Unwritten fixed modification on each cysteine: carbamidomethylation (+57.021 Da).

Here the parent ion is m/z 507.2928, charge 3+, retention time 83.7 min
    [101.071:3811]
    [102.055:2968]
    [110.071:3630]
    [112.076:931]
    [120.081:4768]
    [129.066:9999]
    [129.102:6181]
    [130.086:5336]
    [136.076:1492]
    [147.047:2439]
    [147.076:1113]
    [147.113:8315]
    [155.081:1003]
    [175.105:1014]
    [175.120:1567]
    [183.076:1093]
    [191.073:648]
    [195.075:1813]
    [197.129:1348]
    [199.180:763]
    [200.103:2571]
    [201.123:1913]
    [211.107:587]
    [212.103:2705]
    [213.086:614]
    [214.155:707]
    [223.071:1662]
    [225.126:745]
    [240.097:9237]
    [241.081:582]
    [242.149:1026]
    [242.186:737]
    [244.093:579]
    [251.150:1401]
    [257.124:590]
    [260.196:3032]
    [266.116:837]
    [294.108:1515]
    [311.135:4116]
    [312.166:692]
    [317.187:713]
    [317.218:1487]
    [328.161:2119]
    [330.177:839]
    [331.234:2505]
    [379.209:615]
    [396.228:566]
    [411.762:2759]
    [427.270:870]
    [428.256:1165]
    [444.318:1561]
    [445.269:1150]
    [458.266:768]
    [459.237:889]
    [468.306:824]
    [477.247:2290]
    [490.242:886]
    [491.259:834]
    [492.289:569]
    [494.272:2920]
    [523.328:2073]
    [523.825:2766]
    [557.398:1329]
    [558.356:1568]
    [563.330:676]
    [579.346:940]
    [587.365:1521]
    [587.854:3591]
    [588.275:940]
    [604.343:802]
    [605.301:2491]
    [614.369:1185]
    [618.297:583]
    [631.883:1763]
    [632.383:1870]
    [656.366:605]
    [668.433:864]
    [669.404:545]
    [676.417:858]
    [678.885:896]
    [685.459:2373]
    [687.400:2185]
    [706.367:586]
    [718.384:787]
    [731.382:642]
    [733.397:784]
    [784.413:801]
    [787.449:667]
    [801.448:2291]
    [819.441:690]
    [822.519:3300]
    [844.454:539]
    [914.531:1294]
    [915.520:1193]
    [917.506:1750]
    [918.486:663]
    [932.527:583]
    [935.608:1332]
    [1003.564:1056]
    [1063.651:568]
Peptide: EQAQQLHQLLALK
ID confidence: firm
Close rivals: -
Modifications: none
Molecular formula: C67H114N20O20
Intensity explained: 46%
Cleavages seen: 10 of 12
Protein: Leucine-rich repeat and coiled-coil domain-containing protein 1 (LRRCC1, Q9C099)
Position in protein: 572-584
Organism: Homo sapiens
Matched peaks:
101.071  immonium Q
102.055  a1
110.071  immonium H
129.102  y1-H2O
130.086  y1-NH3
147.113  y1
240.097  b2-H2O
241.081  b2-NH3
242.186  y2-H2O
260.196  y2
311.135  b3-H2O
328.161  int(QAQ)
331.234  y3
379.209  int(QLH)
411.762  y7++
444.318  y4
468.306  y8++
492.289  int(LHQL)
523.825  y9-NH3++
557.398  y5
587.854  y10-NH3++
631.883  y11++
632.383  y11++ 13C
668.433  y6-NH3
685.459  y6
687.400  y12-NH3++
822.519  y7
935.608  y8
1063.651  y9

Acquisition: Sample origin: Homo sapiens. The sample: material: ejaculated spermatozoa. The proteins had been digested by trypsin. Fragmentation | HCD.